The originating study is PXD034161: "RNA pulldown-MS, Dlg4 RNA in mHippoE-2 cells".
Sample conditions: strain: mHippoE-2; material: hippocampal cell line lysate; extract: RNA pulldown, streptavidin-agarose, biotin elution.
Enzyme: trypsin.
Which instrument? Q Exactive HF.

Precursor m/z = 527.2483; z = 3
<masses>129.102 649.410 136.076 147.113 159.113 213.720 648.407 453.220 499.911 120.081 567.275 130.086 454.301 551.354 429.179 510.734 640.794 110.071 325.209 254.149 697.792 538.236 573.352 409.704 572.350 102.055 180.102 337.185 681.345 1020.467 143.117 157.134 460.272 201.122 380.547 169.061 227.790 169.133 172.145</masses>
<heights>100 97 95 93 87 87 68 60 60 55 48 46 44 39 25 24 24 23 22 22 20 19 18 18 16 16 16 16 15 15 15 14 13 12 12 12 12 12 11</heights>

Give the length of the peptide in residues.
Length: 13 residues.

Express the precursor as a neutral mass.
It is 1578.723 Da, since (m/z − 1.00728) × 3 gives that value.

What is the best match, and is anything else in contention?
EGLM[Oxidation]LDSHEELYK
Reliability: secure

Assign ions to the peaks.
a1	102.06
Imm-H	110.07
y1-H2O	129.10
y1-NH3	130.09
Imm-Y	136.08
y1	147.11
b2-H2O	169.06
y6^2	409.70
b4-H2O	429.18
y7^2	453.22
y8^2	510.73
y9^2	567.28
y10^2	640.79
y5	681.35
y8	1020.47